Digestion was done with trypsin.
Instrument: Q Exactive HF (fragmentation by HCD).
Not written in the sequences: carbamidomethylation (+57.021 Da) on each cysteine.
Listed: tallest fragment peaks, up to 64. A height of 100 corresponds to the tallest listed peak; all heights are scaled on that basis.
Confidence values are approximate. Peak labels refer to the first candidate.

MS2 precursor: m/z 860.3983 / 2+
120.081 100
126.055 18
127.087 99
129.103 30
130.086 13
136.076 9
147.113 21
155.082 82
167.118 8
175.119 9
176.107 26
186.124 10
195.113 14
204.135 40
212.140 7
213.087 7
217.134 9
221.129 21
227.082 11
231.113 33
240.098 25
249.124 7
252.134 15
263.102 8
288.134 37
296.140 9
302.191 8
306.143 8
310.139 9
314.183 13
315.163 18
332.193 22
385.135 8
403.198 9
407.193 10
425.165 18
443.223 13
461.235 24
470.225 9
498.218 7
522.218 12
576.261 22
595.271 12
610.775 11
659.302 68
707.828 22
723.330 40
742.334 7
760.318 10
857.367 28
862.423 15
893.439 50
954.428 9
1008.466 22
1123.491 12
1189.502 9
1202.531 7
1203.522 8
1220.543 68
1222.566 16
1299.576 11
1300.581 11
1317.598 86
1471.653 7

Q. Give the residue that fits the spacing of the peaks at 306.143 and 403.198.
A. The gap is 97.055, which matches proline (P), residue mass 97.053.

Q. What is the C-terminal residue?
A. Lysine (K).

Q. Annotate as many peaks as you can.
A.
- F immonium, 120.081
- int. GP-CO, 127.087
- y12, 1317.598
- int. GP, 155.082
- y12++, 659.302
- y11, 1220.543
- y8, 893.439
- y2, 204.135
- y6, 723.330
- b3-H2O, 288.134
- b2-H2O, 231.113
- y1-H2O, 129.103
- y4, 461.235
- y3, 332.193
- y13++, 707.828
- y5, 576.261
- y9, 1008.466
- y1, 147.113
- a2, 221.129
- y3-NH3, 315.163
- int. PPDD, 425.165
- int. GPP, 252.134
- int. PP, 195.113
- y4-H2O, 443.223
- y1-NH3, 130.086
- y3-H2O, 314.183
- y10, 1123.491
- int. PPPDD, 522.218
- int. PPDDGI, 595.271
- y12-NH3, 1300.581
- y12-H2O, 1299.576
- y11++, 610.775
- int. PPPD, 407.193
- y2-H2O, 186.124
- int. PPD, 310.139
- b4, 403.198
- int. PDDG, 385.135
- y11-NH3, 1203.522
- b3, 306.143
- int. PP-CO, 167.118
- int. FD, 263.102
- b2, 249.124
- y11-H2O, 1202.531
- int. PDDGI, 498.218
- int. PD, 213.087

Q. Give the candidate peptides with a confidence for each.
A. FTGPPPDDGIFDEQGK (0.99)

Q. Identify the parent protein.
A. Uncharacterized protein (PHATRDRAFT_48573, B7G7Q5), residues 574 to 589.

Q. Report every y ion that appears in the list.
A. y1, y2, y3, y4, y5, y6, y8, y9, y10, y11, y12 and y13.